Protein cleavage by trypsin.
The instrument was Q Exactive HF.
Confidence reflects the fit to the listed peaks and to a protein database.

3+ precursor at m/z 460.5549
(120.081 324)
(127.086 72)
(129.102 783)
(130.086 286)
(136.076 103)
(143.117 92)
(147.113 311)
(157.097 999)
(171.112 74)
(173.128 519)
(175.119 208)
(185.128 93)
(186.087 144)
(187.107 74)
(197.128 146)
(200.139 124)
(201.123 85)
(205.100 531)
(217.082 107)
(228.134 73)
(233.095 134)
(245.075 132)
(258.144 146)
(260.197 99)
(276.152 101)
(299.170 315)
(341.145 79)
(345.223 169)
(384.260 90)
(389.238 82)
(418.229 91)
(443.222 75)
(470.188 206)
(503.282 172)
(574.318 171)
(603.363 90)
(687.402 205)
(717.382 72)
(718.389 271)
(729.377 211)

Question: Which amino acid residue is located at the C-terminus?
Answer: That is lysine (K).

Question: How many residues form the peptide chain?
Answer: 11 amino acid residues.

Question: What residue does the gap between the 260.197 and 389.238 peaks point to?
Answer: The observed gap, 129.041, agrees with the residue mass of glutamate (E), 129.043.

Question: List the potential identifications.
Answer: MDEFKPENEIK, high

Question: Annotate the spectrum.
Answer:
- y1+, 147.113
- y2+, 260.197
- y3+, 389.238
- y4+, 503.282
- y6+, 729.377
- y1-H2O+, 129.102
- y1-NH3+, 130.086
- imm(F), 120.081

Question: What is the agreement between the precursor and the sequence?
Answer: The m/z calculates to 460.5552, so the error is -0.7 ppm.

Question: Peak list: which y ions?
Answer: y1, y2, y3, y4 and y6.

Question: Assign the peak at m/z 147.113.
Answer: m/z 147.113 is labelled y1+, which refers to the last residue (K), charge 1+.

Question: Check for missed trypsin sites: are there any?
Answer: No missed cleavages.